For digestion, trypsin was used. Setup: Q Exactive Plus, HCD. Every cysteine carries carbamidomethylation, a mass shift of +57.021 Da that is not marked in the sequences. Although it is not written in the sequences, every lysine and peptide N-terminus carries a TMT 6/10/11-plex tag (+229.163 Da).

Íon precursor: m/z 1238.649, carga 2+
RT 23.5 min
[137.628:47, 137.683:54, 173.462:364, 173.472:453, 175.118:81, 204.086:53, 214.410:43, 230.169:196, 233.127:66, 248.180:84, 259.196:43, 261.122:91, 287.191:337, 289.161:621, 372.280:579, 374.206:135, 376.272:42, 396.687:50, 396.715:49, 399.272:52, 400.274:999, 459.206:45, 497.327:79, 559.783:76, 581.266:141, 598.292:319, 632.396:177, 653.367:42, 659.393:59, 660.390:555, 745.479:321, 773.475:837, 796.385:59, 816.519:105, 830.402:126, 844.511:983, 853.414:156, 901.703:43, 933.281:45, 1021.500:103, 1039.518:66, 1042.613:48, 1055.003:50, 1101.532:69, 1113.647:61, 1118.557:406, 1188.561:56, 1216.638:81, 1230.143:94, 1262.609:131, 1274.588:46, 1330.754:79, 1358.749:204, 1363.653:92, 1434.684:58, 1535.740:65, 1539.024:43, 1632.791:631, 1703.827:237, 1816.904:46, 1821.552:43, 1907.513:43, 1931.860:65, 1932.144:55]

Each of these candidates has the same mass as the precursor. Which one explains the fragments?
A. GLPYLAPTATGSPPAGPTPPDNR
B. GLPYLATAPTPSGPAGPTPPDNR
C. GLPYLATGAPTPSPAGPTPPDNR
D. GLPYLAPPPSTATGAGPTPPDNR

The answer is GLPYLAPTATGSPPAGPTPPDNR, option A. Ion types: b and y; matched: 24 for A, 18 for B, 15 for C and 15 for D.

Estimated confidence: 0.99
Fragment matches:
mz,ion
400.27,b2
844.51,b6
773.48,b5
1632.79,y17
289.16,y2
372.28,a2
660.39,b4
1118.56,y11
287.19,b1
745.48,a5
598.29,y5
1703.83,y18
1358.75,b12
230.17,cleaved tag
632.40,a4
853.41,y8
581.27,y5-NH3
374.21,internal LPY
1262.61,y13
816.52,a6
1021.50,y10
1230.14,parent-NH3^2+
1363.65,y14
261.12,internal PY
175.12,y1
1330.75,a12
497.33,b3
559.78,y11^2+
1101.53,y11-NH3
233.13,internal PY-CO
1535.74,y16
1113.65,b9
796.39,y7
1434.68,y15
1188.56,y12-NH3
1042.61,b8
1816.90,y19
259.20,a1